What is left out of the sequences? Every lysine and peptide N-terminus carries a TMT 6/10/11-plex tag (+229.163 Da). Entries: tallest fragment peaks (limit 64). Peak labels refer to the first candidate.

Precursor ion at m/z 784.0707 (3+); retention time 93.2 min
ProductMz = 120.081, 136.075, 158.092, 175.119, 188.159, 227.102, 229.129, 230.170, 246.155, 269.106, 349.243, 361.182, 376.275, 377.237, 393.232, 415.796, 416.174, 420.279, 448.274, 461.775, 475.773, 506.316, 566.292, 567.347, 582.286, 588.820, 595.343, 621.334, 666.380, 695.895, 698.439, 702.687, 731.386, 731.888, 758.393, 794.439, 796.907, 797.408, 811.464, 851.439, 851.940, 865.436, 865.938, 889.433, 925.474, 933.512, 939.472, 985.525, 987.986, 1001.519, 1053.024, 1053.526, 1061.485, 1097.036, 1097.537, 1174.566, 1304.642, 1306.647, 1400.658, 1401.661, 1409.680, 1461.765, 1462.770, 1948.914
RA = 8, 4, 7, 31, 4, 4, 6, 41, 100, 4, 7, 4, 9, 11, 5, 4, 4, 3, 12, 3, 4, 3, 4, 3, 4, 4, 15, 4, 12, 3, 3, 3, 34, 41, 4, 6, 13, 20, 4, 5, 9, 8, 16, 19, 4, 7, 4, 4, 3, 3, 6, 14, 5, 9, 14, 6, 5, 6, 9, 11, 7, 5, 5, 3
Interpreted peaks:
m/z 175.119: y(1)+ +R
m/z 246.155: y(2)+ +A
m/z 361.182: y(3)+ +D
m/z 621.334: y(5)+ +FI
m/z 758.393: y(6)+ +H
m/z 889.433: y(7)+ +M
m/z 1061.485: y(9)+ +GD
m/z 1174.566: y(10)+ +L
m/z 1400.658: y(12)+ +PE
m/z 377.237: b(1)+ +F
m/z 448.274: b(2)+ +A
m/z 595.343: b(3)+ +F
m/z 666.380: b(4)+ +A
m/z 794.439: b(5)+ +Q
m/z 475.773: b(6)++ +R
m/z 588.820: b(8)++ +PE
m/z 1461.765: b(11)+ +LGD
m/z 731.386: b(11)++
m/z 796.907: b(12)++ +M
m/z 865.436: b(13)++ +H
m/z 1053.024: b(16)++ +FID
m/z 158.092: y(1)-NH3+
m/z 229.129: y(2)-NH3+
m/z 933.512: b(6)-NH3+
m/z 349.243: a(1)+
m/z 420.279: a(2)+
m/z 567.347: a(3)+
m/z 227.102: internal PE
m/z 269.106: internal MH
m/z 416.174: internal MHF
m/z 120.081: imm(F)
m/z 230.170: whole tag
m/z 731.888: b(11)++ isotope
m/z 797.408: b(12)++ isotope
m/z 865.938: b(13)++ isotope
m/z 1053.526: b(16)++ isotope
m/z 1401.661: y(12)+ isotope
m/z 1462.770: b(11)+ isotope
Interpretation: FAFAQRPELGDMHFIDAR
How sure: secure
Elemental formula: C104[13C]4H161N28[15N]O28S
Intensity explained: 80%
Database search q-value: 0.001

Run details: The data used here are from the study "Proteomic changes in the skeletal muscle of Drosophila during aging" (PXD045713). The sample was taken from Drosophila melanogaster. Experimental condition: run type: fraction series; strain: w1118; material: thorax (skeletal muscle), male; mixed conditions: age 1 week and 8 weeks; fraction: 3. Cleavage enzyme: trypsin. MS instrument: Orbitrap Fusion | fragmentation: HCD.